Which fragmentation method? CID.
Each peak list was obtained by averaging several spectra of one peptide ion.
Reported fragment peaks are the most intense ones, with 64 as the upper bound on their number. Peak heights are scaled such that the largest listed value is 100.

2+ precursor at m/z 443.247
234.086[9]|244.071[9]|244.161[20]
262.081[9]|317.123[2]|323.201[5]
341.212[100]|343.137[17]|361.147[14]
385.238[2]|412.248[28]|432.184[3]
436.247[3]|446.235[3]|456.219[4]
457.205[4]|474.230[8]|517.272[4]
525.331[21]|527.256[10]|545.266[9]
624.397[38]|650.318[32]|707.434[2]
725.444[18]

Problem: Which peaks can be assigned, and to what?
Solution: 234.09 -> a(2), 244.07 -> b(2)-H2O, 244.16 -> y(2), 262.08 -> b(2), 323.20 -> y(3)-H2O, 341.21 -> y(3), 343.14 -> b(3)-H2O, 361.15 -> b(3), 385.24 -> internal TVLA, 412.25 -> y(4), 446.24 -> a(4), 456.22 -> b(4)-H2O, 474.23 -> b(4), 517.27 -> a(5), 525.33 -> y(5), 527.26 -> b(5)-H2O, 545.27 -> b(5), 624.40 -> y(6), 707.43 -> y(7)-H2O, 725.44 -> y(7)

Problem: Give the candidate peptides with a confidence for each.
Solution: C(cam)TVLAPPK
Estimated probability: 99%

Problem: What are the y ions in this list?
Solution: y2, y3, y4, y5, y6 and y7.

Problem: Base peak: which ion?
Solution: The ion at m/z 341.212 is y(3), corresponding to the last 3 residues (PPK), charge 1+.